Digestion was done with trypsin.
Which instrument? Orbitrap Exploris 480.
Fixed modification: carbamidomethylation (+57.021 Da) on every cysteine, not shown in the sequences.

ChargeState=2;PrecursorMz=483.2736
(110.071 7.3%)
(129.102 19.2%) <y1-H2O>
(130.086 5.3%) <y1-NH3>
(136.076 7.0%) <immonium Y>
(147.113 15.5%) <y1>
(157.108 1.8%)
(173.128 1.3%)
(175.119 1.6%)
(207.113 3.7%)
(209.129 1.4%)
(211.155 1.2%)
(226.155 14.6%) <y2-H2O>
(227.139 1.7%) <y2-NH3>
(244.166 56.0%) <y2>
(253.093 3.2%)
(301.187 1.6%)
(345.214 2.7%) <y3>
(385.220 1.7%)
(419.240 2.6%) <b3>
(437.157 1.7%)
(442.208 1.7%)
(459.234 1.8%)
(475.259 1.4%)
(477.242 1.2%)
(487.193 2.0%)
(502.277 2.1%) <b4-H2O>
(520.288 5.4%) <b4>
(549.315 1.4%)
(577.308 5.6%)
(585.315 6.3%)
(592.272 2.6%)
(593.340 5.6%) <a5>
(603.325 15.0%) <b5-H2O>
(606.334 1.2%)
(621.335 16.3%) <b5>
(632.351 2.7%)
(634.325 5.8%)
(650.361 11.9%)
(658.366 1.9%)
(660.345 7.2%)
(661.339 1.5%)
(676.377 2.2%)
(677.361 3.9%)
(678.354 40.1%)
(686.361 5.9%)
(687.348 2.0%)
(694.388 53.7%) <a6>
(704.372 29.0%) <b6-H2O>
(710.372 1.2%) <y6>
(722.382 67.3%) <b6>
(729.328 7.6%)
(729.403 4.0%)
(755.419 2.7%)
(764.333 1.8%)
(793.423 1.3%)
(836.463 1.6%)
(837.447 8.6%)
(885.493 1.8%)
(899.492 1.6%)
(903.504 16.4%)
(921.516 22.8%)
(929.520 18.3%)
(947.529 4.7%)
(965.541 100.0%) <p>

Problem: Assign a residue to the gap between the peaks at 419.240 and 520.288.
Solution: The match is threonine (T): gap 101.048, residue mass 101.048.

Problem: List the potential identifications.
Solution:
- RVYTTTPK (99%)